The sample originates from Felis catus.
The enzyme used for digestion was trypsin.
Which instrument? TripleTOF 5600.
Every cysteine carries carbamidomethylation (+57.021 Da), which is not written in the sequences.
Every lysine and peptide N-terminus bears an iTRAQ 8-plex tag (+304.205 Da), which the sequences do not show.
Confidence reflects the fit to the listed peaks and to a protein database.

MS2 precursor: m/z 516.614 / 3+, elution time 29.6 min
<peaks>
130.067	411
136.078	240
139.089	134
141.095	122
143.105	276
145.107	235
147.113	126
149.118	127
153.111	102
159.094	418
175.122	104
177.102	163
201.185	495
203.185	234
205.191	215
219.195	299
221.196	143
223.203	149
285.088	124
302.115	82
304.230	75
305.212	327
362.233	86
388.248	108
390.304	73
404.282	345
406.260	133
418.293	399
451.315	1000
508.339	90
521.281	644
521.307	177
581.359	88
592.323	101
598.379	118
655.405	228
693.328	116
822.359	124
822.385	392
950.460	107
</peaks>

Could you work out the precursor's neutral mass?
1546.820 Da, the result of (m/z minus 1.00728) times 3.

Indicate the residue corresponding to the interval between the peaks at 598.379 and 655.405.
A difference of 57.026 is observed; it matches glycine (G), residue mass 57.021.

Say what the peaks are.
451.32 y1 +K, 598.38 y2 +F, 655.41 y3 +G, 406.26 b1 +T, 521.28 b2 +D, 822.39 b4 +WD, 950.46 b6 +AG, 581.36 y2-NH3, 159.09 imm W, 305.21 whole tag

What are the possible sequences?
* TDWDAGFK, 99%

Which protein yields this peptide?
Nuclear cap-binding protein subunit 2 (PIGZ, A0ABI7X6H3), residues 144 to 151.

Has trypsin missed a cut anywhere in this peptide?
Missed sites: 0.